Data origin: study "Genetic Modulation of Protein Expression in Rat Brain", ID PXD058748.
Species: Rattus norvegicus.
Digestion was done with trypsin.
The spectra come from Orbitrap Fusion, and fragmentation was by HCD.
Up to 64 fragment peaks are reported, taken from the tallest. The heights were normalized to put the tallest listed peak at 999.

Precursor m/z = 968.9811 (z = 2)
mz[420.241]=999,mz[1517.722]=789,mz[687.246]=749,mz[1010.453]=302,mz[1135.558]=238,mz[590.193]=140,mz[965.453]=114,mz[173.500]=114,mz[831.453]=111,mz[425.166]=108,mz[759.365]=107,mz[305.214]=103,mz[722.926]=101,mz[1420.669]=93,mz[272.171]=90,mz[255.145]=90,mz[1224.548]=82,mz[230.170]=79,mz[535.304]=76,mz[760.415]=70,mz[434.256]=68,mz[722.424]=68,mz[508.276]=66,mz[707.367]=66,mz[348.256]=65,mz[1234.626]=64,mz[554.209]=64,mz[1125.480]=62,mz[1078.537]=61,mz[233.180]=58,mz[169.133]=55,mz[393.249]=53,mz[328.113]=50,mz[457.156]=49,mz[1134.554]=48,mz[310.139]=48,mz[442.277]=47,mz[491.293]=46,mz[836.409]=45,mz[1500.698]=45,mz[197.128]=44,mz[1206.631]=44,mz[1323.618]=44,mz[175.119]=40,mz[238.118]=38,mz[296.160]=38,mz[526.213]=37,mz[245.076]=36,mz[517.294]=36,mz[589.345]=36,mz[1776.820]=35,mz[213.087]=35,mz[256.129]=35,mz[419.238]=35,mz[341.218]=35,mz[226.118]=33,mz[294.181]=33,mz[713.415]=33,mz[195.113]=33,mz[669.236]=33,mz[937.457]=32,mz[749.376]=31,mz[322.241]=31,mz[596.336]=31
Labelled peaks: y1 +R (175.119) | y2 +P (272.171) | y4 +GL (442.277) | y5 +F (589.345) | y6 +C[Carbamidomethyl] (749.376) | y8 +C[Carbamidomethyl]T (1010.453) | y9 +D (1125.480) | y10 +V (1224.548) | y11 +V (1323.618) | y12 +P (1420.669) | y13 +P (1517.722) | y13 2+ (759.365) | b1 +[TMTpro]-D (420.241) | b2 +P (517.294) | b4 +PV (713.415) | y2-NH3 (255.145) | y13-NH3 (1500.698) | b3-H2O (596.336) | internal PV-CO (169.133) | internal PP (195.113) | internal PV (197.128) | internal PPV (294.181) | internal PPVV (393.249) | internal PPVVD (508.276) | cleaved tag (305.214)
Sequences that fit:
* [TMTpro]-DPPVVDC[Carbamidomethyl]TC[Carbamidomethyl]FGLPR, confident
Chemical formula: C78[13C]7H134N20[15N]2O25S2
Theoretical neutral mass: 1935.9507 Da
Mass error: -1.6 ppm
Matched intensity: 51%
Bond coverage: 11 of 13
From protein: Vesicular glutamate transporter 1 (Slc17a7, Q62634)
Position in protein: 48-61
Taxon: Rattus norvegicus
Order not fixed by the main ion series: C7-T8, G11-L12